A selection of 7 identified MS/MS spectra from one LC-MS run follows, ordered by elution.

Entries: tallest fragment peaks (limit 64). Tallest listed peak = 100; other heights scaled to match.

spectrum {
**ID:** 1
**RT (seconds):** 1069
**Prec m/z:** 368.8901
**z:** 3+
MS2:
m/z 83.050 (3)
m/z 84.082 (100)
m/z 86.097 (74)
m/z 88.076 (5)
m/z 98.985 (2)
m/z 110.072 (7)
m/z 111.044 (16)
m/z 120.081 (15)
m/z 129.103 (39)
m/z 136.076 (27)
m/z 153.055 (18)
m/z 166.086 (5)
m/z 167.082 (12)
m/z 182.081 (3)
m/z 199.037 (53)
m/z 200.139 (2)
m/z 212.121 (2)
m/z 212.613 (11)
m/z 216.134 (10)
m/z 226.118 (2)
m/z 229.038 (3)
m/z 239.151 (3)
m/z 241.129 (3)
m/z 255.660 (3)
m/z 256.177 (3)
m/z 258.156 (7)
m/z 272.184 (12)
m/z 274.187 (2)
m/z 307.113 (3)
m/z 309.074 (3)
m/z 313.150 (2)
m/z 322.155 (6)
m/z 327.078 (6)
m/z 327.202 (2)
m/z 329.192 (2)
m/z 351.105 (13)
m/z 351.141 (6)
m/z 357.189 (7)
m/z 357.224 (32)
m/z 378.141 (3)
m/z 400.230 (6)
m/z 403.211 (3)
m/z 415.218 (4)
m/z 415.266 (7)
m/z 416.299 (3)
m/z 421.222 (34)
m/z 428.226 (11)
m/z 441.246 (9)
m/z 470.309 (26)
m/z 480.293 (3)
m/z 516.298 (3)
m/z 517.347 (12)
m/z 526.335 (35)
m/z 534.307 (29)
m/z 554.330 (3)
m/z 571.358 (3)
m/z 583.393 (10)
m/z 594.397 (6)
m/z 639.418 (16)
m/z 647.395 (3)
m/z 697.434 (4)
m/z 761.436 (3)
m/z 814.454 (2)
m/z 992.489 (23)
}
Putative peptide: KSKNILVRM[+15.9949] (near certain)
PTMs: oxidation on M9
Molecular formula: C47H89N15O13S
Calculated monoisotopic mass: 1103.6485 Da
Mass error: -0.0 ppm
Explained intensity: 46%
Fragment annotation: 322.155 y2, 421.222 y3, 534.307 y4, 647.395 y5, 761.436 y6, 216.134 b2, 571.358 b5, 470.309 b8 2+, 258.156 y2-CH4SO, 357.224 y3-CH4SO, 403.211 y3-H2O, 516.298 y4-H2O, 583.393 y5-CH4SO, 697.434 y6-CH4SO, 327.202 b3-NH3, 441.246 b4-NH3, 554.330 b5-NH3, 84.082 imm(K-NH3), 86.097 imm(L/I)

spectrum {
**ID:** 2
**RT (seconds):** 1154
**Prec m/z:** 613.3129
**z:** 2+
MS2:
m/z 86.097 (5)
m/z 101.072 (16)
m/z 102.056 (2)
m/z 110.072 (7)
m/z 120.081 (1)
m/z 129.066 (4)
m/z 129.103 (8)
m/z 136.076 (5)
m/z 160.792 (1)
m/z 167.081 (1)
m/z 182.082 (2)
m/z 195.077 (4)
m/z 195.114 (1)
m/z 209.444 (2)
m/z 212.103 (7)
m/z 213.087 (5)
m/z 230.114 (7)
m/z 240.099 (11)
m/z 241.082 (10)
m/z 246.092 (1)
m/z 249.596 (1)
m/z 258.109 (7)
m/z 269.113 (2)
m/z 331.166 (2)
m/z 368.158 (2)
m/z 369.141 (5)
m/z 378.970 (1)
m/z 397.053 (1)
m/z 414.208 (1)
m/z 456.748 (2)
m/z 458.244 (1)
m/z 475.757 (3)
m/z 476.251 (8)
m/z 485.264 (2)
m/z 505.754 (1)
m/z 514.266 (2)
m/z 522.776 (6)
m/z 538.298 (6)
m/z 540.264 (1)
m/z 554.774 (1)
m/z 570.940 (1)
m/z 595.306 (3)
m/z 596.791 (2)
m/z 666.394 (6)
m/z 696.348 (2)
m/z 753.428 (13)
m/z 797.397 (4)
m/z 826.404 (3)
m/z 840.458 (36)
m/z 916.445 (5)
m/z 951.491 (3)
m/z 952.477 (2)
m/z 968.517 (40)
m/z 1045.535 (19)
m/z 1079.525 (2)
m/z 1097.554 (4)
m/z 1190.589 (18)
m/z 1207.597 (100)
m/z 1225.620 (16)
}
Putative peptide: QEQSSKRLSY (near certain)
PTMs: none
Molecular formula: C51H84N16O19
Calculated monoisotopic mass: 1224.6099 Da
Mass error: +1.1 ppm
Explained intensity: 50%
Fragment annotation: 182.082 y1, 269.113 y2, 538.298 y4, 666.394 y5, 753.428 y6, 840.458 y7, 968.517 y8, 1097.554 y9, 258.109 b2, 522.776 b9 2+, 951.491 y8-NH3, 475.757 y8-H2O 2+, 476.251 y8-NH3 2+, 240.099 b2-H2O, 241.082 b2-NH3, 368.158 b3-H2O, 369.141 b3-NH3, 414.208 b7-NH3 2+, 514.266 b9-NH3 2+, 101.072 a1, 230.114 a2, 1225.620 precursor, 86.097 imm(L/I), 102.056 imm(E), 136.076 imm(Y)

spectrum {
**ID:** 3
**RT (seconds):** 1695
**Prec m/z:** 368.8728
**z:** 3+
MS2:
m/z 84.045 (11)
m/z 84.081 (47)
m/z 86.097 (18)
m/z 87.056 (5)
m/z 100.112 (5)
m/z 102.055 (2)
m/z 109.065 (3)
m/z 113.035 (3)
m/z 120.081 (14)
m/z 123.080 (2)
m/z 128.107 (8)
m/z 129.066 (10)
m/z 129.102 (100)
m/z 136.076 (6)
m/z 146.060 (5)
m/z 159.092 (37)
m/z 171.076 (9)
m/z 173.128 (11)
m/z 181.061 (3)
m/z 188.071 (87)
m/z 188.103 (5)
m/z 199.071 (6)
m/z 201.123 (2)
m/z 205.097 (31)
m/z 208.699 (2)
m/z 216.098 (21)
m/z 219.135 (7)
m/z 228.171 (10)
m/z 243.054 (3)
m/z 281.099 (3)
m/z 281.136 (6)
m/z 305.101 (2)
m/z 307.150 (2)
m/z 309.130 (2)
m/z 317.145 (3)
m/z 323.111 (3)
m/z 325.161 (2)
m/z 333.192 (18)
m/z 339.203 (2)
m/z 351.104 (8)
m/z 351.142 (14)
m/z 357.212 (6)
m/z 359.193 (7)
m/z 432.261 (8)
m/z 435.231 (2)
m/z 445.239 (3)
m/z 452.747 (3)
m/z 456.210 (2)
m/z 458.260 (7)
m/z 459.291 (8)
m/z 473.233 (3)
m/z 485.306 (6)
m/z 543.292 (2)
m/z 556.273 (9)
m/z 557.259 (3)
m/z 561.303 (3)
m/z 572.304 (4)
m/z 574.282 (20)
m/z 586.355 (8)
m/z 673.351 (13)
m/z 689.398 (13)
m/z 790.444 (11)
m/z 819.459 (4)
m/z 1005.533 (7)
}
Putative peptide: VTNTKEVKW (near certain)
PTMs: none
Molecular formula: C50H81N13O15
Calculated monoisotopic mass: 1103.5975 Da
Mass error: -0.8 ppm
Explained intensity: 38%
Fragment annotation: 205.097 y1, 333.192 y2, 432.261 y3, 561.303 y4, 689.398 y5, 790.444 y6, 452.747 y7 2+, 1005.533 y8, 201.123 b2, 673.351 b6, 543.292 y4-H2O, 173.128 a2, 317.145 int. TNT, 339.203 int. KEV-H2O, 357.212 int. KEV, 359.193 int. TKE, 445.239 int. TNTK, 458.260 int. TKEV, 473.233 int. NTKE, 485.306 int. KEVK, 84.045 imm(E-H2O), 84.081 imm(K-NH3), 87.056 imm(N), 102.055 imm(E), 159.092 imm(W)

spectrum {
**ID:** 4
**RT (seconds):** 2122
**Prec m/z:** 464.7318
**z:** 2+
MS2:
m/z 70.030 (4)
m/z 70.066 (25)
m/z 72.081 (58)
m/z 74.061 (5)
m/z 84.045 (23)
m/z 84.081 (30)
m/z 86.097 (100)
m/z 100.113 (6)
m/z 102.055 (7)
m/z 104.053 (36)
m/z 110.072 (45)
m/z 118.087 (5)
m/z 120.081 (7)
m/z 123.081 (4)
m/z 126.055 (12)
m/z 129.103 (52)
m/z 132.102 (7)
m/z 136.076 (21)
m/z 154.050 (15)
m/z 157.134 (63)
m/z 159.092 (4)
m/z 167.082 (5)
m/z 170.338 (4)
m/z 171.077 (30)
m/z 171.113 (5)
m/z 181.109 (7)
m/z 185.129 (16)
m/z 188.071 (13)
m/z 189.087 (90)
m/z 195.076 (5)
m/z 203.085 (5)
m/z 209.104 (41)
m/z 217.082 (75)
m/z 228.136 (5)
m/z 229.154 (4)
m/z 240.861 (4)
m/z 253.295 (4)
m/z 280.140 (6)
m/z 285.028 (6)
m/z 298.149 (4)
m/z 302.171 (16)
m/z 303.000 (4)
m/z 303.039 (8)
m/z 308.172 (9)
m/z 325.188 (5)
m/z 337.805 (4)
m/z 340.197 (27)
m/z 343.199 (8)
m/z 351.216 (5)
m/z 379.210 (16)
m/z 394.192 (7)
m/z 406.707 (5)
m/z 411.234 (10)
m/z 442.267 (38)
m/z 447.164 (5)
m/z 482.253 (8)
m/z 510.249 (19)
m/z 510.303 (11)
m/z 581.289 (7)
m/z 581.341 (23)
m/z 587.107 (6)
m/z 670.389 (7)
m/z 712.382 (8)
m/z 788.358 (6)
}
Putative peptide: SEMAVAHAL (near certain)
PTMs: none
Molecular formula: C39H65N11O13S
Calculated monoisotopic mass: 927.4484 Da
Mass error: +0.7 ppm
Explained intensity: 56%
Fragment annotation: 132.102 y1, 340.197 y3, 411.234 y4, 510.303 y5, 581.341 y6, 712.382 y7, 217.082 b2, 185.129 y2-H2O, 189.087 a2, 171.113 int. AV, 181.109 int. AH-CO, 203.085 int. MA, 209.104 int. AH, 280.140 int. AHA, 308.172 int. VAH, 379.210 int. AVAH, 72.081 imm(V), 84.045 imm(E-H2O), 86.097 imm(L/I), 102.055 imm(E), 104.053 imm(M), 110.072 imm(H)

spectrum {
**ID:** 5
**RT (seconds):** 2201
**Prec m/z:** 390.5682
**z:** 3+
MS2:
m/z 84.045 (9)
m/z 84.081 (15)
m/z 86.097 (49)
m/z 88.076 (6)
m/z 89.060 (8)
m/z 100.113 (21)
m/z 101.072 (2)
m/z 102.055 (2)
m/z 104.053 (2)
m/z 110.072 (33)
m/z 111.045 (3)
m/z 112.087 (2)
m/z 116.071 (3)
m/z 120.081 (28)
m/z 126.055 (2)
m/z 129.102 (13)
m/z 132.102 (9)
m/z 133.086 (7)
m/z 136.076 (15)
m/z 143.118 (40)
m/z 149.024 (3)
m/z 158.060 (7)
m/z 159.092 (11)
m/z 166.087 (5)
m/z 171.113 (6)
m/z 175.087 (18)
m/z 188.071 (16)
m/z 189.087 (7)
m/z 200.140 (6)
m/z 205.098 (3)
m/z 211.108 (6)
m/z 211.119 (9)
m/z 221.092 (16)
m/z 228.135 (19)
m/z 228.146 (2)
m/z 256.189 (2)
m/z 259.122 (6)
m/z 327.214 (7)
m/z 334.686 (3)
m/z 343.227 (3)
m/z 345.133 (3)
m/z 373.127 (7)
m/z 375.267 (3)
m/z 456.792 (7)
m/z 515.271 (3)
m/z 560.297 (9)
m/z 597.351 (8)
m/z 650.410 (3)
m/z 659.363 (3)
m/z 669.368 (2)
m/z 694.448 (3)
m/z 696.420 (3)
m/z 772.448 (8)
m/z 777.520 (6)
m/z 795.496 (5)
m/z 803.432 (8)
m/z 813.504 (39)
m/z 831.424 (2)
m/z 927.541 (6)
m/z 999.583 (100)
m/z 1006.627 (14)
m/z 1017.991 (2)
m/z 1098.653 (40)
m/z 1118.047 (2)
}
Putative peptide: AVARLVARQW (near certain)
PTMs: none
Molecular formula: C53H88N18O12
Calculated monoisotopic mass: 1168.6829 Da
Mass error: -0.1 ppm
Explained intensity: 41%
Fragment annotation: 205.098 y1, 560.297 y4, 659.363 y5, 772.448 y6, 999.583 y8, 1098.653 y9, 171.113 b2, 143.118 a2, 327.214 int. VAR, 84.045 imm(Q-NH3), 86.097 imm(L/I), 101.072 imm(Q), 112.087 imm(R-NH3), 159.092 imm(W)

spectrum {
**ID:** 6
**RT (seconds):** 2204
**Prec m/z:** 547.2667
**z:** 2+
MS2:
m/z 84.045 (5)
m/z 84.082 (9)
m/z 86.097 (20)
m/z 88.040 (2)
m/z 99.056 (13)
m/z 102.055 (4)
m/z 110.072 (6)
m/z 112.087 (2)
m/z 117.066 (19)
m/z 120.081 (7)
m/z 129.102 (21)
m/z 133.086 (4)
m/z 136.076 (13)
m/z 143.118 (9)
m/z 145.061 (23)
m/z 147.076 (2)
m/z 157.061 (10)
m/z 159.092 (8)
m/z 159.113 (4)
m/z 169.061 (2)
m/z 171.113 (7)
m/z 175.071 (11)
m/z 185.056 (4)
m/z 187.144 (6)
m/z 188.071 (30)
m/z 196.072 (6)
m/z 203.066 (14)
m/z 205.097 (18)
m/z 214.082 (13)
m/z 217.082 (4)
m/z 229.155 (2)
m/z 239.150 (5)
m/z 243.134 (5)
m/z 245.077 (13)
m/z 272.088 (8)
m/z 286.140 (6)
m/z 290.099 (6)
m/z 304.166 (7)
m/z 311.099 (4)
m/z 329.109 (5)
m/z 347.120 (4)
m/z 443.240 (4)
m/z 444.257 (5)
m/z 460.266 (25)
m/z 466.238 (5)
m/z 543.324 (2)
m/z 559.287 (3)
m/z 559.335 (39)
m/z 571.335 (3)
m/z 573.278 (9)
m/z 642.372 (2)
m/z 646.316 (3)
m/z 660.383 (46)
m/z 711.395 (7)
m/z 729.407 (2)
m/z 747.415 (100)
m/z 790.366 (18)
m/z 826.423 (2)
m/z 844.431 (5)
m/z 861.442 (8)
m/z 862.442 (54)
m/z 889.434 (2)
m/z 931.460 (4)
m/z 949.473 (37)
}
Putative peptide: GSSDSTVRVW (near certain)
PTMs: none
Molecular formula: C46H72N14O17
Calculated monoisotopic mass: 1092.5200 Da
Mass error: -1.0 ppm
Explained intensity: 69%
Fragment annotation: 205.097 y1, 304.166 y2, 460.266 y3, 559.335 y4, 660.383 y5, 747.415 y6, 862.442 y7, 949.473 y8, 145.061 b2, 347.120 b4, 790.366 b8, 889.434 b9, 443.240 y3-NH3, 642.372 y5-H2O, 729.407 y6-H2O, 844.431 y7-H2O, 931.460 y8-H2O, 466.238 y8-H2O 2+, 214.082 b3-H2O, 329.109 b4-H2O, 117.066 a2, 861.442 a9, 147.076 int. SS-CO, 157.061 int. SS-H2O, 175.071 int. SS, 185.056 int. SD-H2O, 203.066 int. SD, 272.088 int. SSD-H2O, 290.099 int. SSD, 444.257 int. STVR, 88.040 imm(D), 112.087 imm(R-NH3), 159.092 imm(W)

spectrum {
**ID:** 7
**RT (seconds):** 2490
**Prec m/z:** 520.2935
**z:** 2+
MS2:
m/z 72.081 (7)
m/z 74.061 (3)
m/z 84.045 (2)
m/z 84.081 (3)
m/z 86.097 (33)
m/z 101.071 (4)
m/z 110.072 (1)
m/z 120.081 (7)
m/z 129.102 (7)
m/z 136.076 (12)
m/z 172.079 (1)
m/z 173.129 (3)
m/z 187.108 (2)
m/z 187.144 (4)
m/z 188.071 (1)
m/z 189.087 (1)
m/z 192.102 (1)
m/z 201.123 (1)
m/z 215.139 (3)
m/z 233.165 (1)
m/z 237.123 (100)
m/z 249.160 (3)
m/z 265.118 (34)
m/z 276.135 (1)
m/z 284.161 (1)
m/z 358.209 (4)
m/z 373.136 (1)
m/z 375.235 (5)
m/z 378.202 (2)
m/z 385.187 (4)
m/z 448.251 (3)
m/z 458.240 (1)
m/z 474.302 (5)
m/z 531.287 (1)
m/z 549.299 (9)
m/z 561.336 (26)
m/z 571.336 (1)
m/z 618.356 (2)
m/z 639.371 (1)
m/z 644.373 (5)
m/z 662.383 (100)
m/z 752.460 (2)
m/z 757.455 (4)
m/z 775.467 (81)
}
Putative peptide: TYITSVSRL (near certain)
PTMs: none
Molecular formula: C46H78N12O15
Calculated monoisotopic mass: 1038.5710 Da
Mass error: +1.4 ppm
Explained intensity: 87%
Fragment annotation: 375.235 y3, 474.302 y4, 561.336 y5, 662.383 y6, 775.467 y7, 265.118 b2, 378.202 b3, 358.209 y3-NH3, 644.373 y6-H2O, 757.455 y7-H2O, 74.061 a1, 237.123 a2, 187.108 int. SV, 187.144 int. IT-CO, 189.087 int. TS, 215.139 int. IT, 72.081 imm(V), 86.097 imm(L/I), 136.076 imm(Y)

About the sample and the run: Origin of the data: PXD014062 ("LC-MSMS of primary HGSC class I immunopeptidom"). The material is from Homo sapiens. Conditions of this sample: material: ovarian tumor tissue; clinical group: high-grade serous ovarian carcinoma; extract: MHC class I immunoprecipitated peptides (W6/32). The peptides under study were measured in the absence of a protease digestion step. The peptides were measured on Q Exactive HF.